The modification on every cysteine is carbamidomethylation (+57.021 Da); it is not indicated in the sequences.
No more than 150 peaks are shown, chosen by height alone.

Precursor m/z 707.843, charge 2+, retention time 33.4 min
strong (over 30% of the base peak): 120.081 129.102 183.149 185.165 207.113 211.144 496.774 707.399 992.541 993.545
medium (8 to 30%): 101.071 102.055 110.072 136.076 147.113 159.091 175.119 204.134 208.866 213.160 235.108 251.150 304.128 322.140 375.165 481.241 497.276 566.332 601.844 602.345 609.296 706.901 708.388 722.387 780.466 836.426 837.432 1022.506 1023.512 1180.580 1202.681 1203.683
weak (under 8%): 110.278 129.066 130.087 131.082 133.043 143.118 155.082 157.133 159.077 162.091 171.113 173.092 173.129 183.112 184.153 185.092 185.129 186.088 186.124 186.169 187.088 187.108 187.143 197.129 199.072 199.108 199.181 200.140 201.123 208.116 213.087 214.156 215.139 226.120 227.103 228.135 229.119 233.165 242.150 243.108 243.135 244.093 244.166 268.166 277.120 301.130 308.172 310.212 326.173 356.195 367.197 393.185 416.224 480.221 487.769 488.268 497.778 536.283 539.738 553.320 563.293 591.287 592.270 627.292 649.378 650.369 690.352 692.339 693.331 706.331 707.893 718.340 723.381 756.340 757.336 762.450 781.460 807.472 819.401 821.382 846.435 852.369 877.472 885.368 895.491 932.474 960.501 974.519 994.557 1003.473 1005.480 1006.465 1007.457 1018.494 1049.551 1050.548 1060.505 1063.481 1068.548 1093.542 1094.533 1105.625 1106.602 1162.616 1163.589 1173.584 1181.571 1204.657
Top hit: SFSAWNLQNYGK
P(correct): 99%
Alternatives: none close
Monoisotopic mass: 1413.6677 Da
Intensity explained: 30%
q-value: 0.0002
Residues the ladder does not order: S1-F2
Peak annotations:
* 147.113 = y(1)
* 204.134 = y(2)
* 367.197 = y(3)
* 481.241 = y(4)
* 609.296 = y(5)
* 722.387 = y(6)
* 836.426 = y(7)
* 1022.506 = y(8)
* 1093.542 = y(9)
* 1180.580 = y(10)
* 235.108 = b(2)
* 322.140 = b(3)
* 129.102 = y(1)-H2O
* 130.087 = y(1)-NH3
* 186.124 = y(2)-H2O
* 187.108 = y(2)-NH3
* 592.270 = y(5)-NH3
* 819.401 = y(7)-NH3
* 1005.480 = y(8)-NH3
* 304.128 = b(3)-H2O
* 375.165 = b(4)-H2O
* 207.113 = a(2)
* 356.195 = int NLQ
* 101.071 = imm Q
* 120.081 = imm F
* 136.076 = imm Y
* 159.091 = imm W
* 208.116 = a(2) isotope
* 837.432 = y(7) isotope
* 1023.512 = y(8) isotope

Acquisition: Source organism: Pocillopora acuta. Recorded for this sample: material: whole larvae (pool of 10); time: stage 4 settler. Proteins were subjected to digestion with trypsin. Mass spectrometer Q Exactive HF, fragmentation HCD.